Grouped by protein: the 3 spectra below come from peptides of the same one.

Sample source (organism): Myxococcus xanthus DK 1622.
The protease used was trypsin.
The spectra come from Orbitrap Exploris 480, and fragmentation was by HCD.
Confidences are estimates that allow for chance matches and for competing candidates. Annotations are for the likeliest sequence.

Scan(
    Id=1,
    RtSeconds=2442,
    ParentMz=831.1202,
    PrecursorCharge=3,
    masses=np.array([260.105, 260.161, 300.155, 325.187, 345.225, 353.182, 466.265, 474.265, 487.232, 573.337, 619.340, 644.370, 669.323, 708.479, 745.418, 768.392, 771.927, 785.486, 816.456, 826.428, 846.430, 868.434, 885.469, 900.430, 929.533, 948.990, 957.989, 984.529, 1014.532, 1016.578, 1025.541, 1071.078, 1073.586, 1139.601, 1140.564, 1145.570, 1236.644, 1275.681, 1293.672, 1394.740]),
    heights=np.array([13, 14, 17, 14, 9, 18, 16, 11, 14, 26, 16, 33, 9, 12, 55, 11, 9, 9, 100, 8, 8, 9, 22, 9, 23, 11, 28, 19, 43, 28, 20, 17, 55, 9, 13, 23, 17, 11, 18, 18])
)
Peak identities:
345.225: y3+
474.265: y4+
573.337: y5+
644.370: y6+
745.418: y7+
816.456: y8+
929.533: y9+
1016.578: y10+
1073.586: y11+
1236.644: y12+
1293.672: y13+
1394.740: y14+
300.155: b3+
885.469: b9+
984.529: b10+
1275.681: y13-H2O+
353.182: b4-H2O+
669.323: b7-H2O+
768.392: b8-H2O+
868.434: b9-NH3+
ID: ALDANTTVVVLTGYGSIATAVEAVR, probability 99%

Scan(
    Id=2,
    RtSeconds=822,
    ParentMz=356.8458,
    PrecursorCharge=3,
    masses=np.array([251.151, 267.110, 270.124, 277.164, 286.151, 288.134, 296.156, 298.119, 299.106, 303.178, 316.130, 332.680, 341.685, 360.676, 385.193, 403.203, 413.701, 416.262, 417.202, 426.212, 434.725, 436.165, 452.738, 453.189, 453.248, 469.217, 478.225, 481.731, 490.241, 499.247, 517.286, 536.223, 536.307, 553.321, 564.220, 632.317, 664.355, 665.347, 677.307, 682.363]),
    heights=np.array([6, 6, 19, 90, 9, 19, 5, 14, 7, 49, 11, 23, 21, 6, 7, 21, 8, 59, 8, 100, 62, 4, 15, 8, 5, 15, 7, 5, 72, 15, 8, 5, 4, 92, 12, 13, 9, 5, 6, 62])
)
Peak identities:
303.178: y2+
416.262: y3+
553.321: y4+
277.164: y4++
682.363: y5+
341.685: y5++
434.725: y6++
499.247: y7++
286.151: y2-NH3+
664.355: y5-H2O+
332.680: y5-H2O++
426.212: y6-NH3++
490.241: y7-H2O++
251.151: internal HI
267.110: internal EH
288.134: internal EW-CO
298.119: internal EW-H2O
316.130: internal EW
453.189: internal WEH
ID: AEWEHIQR, probability 99%

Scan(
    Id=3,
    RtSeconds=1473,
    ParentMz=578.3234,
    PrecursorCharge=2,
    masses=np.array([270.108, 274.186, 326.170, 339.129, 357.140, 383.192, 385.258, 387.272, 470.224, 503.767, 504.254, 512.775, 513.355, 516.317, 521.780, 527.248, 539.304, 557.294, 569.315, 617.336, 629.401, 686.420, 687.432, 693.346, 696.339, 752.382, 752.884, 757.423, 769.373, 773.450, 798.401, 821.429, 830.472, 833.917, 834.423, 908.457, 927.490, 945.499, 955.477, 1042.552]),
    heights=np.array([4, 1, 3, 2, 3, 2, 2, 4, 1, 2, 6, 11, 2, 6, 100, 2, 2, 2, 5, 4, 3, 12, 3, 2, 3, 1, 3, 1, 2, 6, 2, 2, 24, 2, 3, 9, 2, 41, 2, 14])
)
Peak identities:
274.186: y2+
387.272: y3+
516.317: y4+
629.401: y5+
686.420: y6+
773.450: y7+
830.472: y8+
945.499: y9+
1042.552: y10+
521.780: y10++
326.170: b3+
383.192: b4+
470.224: b5+
527.248: b6+
769.373: b8+
927.490: y9-H2O+
512.775: y10-H2O++
569.315: parent-H2O++
270.108: internal PDG
357.140: internal PDGS
ID: LPDGSGLELVR, probability 99%

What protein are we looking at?
DNA-binding response regulator, Fis family (MXAN_6224, Q1CZ18).

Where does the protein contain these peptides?
LPDGSGLELVR (61-71), ALDANTTVVVLTGYGSIATAVEAVR (75-99), AEWEHIQR (142-149).

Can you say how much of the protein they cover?
24% of the sequence (44 out of 183 residues).